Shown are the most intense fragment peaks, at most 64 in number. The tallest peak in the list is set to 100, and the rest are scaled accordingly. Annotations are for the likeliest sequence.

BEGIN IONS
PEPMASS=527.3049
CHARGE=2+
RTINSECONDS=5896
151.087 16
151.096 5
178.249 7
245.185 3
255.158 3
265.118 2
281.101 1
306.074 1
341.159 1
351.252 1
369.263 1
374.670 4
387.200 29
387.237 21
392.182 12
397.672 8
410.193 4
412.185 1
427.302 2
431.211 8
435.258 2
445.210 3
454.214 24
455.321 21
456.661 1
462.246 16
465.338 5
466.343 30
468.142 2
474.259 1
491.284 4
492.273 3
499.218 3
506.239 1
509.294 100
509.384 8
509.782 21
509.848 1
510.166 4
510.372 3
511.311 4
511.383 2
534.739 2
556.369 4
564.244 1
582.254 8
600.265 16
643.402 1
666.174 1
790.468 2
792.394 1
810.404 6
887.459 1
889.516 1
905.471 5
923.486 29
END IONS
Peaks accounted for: {"b2": 265.118, "b3": 412.185, "b4": 499.218, "b5-H2O": 582.254, "b5": 600.265, "b7-H2O": 792.394, "b7": 810.404, "b8-H2O": 905.471, "b8": 923.486}
Best hit: TYFSTPLLL-[Amidated] (99%)
PTMs: amidation on the C-terminus | Precursor error: +4.4 ppm | Bond coverage: 6 of 8 | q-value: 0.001 | Source protein: Malate dehydrogenase, mitochondrial (MDH2, P40926) | Residues: 286-294

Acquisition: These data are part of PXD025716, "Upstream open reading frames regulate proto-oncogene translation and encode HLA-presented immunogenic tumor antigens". The origin of the sample is Homo sapiens. The sample: material: CD34-enriched hematopoietic progenitor cells from mobilized blood; clinical group: benign (no hematological malignancy); extract: HLA class I peptides (W6/32 immunoaffinity); method: nano-LC-MS/MS, Orbitrap Fusion Lumos, CID, positive. Undigested sample; no protease applied. How were the ions fragmented? By CID.